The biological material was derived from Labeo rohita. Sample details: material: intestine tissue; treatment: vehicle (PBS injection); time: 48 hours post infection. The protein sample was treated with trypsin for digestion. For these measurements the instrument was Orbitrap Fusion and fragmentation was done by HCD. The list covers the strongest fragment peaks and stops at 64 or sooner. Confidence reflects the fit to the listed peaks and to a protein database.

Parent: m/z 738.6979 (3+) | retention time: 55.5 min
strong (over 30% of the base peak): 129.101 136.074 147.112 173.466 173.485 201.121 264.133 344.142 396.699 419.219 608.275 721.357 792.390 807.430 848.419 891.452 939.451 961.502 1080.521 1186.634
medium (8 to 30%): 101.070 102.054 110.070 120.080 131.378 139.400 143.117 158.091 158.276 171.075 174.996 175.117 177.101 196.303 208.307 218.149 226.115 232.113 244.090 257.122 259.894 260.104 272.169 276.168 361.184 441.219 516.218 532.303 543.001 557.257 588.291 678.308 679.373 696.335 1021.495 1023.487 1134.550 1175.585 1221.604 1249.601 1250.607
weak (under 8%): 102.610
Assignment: LGEH(cam)NIAVNEGSEQFINSAK
Match confidence: 35%
Also possible: (cam)-LGEHNIAVNEGSEQFINSAK (25%); LGE(cam)HNIAVNEGSEQFINSAK (10%)
The peaks do not settle the modification site.
Interpreted peaks for the leading candidate: 101.07: imm Q | 102.05: imm E | 110.07: imm H | 120.08: imm F | 129.10: y1-18 | 143.12: a2 | 147.11: y1 | 201.12: y2-17 | 218.15: y2 | 361.18: b6^2+ | 396.70: b7^2+ | 419.22: y4 | 532.30: y5 | 608.28: b5 | 679.37: y6 | 721.36: b6 | 792.39: b7 | 807.43: y7 | 891.45: b8 | 1023.49: y9 | 1080.52: y10 | 1134.55: b10